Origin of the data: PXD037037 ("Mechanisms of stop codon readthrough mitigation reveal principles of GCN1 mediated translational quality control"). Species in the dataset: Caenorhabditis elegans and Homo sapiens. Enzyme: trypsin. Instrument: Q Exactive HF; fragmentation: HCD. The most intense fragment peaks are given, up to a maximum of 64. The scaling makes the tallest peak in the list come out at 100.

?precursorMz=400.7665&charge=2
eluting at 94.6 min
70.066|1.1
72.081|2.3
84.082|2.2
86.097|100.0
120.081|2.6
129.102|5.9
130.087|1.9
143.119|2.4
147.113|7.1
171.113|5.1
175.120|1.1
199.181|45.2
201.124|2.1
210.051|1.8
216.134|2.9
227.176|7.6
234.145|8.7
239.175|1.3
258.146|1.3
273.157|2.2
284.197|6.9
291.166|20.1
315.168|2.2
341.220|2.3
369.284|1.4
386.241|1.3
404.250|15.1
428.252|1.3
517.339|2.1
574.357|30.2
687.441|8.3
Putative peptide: LIGLEKK
Confidence: uncertain, 40%
Other possibilities: ILGIEKK - uncertain, 40%; LLNLISK - outside chance, 10%
Precursor neutral mass: 799.518 Da
Matched peaks for the leading candidate: 84.082 = imm(K-NH3) | 86.097 = imm(L/I) | 129.102 = y1-H2O | 130.087 = y1-NH3 | 143.119 = int. IG-CO | 147.113 = y1 | 171.113 = int. IG | 199.181 = a2 | 227.176 = b2 | 258.146 = int. EK | 284.197 = b3 | 386.241 = y3-H2O | 404.250 = y3 | 428.252 = int. GLEK | 517.339 = y4 | 574.357 = y5 | 687.441 = y6